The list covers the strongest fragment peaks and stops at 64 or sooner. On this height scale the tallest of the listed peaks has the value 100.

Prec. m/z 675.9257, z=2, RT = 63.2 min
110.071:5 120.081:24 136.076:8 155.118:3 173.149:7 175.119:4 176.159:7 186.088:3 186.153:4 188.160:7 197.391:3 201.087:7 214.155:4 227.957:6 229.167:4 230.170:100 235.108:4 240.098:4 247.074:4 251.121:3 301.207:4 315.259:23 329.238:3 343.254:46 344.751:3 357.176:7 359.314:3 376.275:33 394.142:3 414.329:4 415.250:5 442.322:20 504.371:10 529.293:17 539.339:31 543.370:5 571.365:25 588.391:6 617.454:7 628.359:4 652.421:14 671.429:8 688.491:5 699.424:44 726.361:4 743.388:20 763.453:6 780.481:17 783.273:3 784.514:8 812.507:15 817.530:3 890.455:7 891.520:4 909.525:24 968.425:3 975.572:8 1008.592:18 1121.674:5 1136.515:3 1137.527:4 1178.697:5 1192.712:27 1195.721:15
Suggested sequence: [TMT6plex]-LVEQIYK[TMT6plex] [0.99]
Formula: C58[13C]8H109N11[15N]2O16; Monoisotopic mass: 1349.8324 Da; Error: +3.3 ppm; Intensity explained: 63%; Cleavages seen: 6 of 6; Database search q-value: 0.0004; Protein match: Protein penguin (peng, O61345); Position in protein: 158-164; Protein's organism: Drosophila melanogaster; Precursor neutral mass: 1349.837 Da
Annotation:
mz,ion
230.170,tag ion
343.254,b1+
699.424,b4+
376.275,y1+
539.339,y2+
571.365,b3+
909.525,y5+
315.259,a1+
442.322,b2+
1008.592,y6+
780.481,y4+
812.507,b5+
652.421,y3+
136.076,imm(Y)
671.429,a4+
784.514,a5+
975.572,b6+
357.176,internal VEQ
763.453,y4-NH3+
543.370,a3+
891.520,y5-H2O+
414.329,a2+

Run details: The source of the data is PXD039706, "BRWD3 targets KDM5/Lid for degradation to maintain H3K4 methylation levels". The biological material was derived from Drosophila melanogaster. Sample conditions: material: embryos; time: 18-24 h after egg laying; extract: anti-HA immunoprecipitation; mixed conditions: BRWD3-HA IP and Oregon-R control IP, 3 replicates each. Protease for the digest: trypsin. Note that the data were acquired on Orbitrap Fusion with HCD fragmentation.